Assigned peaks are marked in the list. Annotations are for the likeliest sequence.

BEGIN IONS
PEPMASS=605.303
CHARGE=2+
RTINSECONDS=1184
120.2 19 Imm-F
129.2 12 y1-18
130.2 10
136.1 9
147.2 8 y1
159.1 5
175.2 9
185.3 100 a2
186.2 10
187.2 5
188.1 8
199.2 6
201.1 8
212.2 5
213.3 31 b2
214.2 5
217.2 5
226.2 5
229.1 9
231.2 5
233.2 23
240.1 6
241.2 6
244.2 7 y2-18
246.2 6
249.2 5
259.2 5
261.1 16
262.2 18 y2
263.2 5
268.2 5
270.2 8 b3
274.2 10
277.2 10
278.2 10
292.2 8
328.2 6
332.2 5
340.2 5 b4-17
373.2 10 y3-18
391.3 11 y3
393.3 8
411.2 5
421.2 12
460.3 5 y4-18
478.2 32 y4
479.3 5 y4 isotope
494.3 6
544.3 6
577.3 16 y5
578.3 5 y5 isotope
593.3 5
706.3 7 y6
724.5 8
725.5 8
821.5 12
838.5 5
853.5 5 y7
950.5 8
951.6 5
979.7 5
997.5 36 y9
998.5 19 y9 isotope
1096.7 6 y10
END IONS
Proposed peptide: LVGSFEVSEDK
Confidence in the match: 99%
Molecular formula: C53H84N12O20 | Calculated monoisotopic mass: 1208.5925 Da | Explained intensity: 53% | Bond coverage: 10 of 10 | Species: Apis mellifera | Neutral mass: 1208.591 Da | Peptide ends: one end was not made by the enzyme

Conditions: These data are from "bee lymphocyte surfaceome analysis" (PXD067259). The biological material was derived from Apis mellifera. The peptides result from digestion with trypsin. Fragmentation was carried out by HCD, with Orbitrap Exploris 240 as the instrument. Fragment tolerance: 0.5 m/z.